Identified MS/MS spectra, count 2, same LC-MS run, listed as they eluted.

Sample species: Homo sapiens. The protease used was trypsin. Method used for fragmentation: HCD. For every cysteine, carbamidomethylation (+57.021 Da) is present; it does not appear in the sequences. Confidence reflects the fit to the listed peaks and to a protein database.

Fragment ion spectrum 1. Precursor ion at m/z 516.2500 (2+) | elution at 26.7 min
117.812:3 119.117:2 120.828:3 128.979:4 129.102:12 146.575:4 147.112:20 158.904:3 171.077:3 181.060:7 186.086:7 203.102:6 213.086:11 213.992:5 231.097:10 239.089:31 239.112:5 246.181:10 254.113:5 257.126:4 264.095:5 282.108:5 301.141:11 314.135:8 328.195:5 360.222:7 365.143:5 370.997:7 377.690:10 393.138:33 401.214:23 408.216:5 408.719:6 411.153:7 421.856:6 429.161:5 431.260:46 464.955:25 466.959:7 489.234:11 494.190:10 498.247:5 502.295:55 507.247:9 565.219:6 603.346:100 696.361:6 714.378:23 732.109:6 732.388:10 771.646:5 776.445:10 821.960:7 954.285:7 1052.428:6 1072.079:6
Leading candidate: [Gln->pyro-Glu]-QSTETAANVK (fairly confident)
Molecular formula: C42H70N12O18
Peak identities:
129.102 → y1-H2O
147.112 → y1
171.077 → a2
181.060 → b2-H2O
186.086 → internal AN
203.102 → internal TE-CO
213.086 → internal TE-H2O
231.097 → internal TE
246.181 → y2
257.126 → internal AAN
282.108 → b3-H2O
360.222 → y3
408.216 → y8-H2O++
411.153 → b4-H2O
429.161 → b4
431.260 → y4
502.295 → y5
507.247 → p-H2O++
603.346 → y6
714.378 → y7-H2O
732.388 → y7

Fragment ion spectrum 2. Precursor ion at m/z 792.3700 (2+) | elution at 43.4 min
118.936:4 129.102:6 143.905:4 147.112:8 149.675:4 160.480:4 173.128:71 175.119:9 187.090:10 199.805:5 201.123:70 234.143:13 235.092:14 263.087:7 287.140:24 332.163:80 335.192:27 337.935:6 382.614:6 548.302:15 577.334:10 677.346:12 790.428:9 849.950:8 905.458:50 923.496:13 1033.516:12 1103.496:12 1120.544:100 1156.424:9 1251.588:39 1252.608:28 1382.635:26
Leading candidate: SIMMSQDLENVTSK at M+1 (fairly confident)
Molecular formula: C64H111N17O25S2
Peak identities:
129.102 → y1-H2O
147.112 → y1
173.128 → a2
201.123 → b2
234.143 → y2
235.092 → internal MM-CO
263.087 → internal MM
332.163 → b3
335.192 → y3
548.302 → y5
677.346 → y6
790.428 → y7
905.458 → y8
1033.516 → y9
1120.544 → y10
1251.588 → y11
1382.635 → y12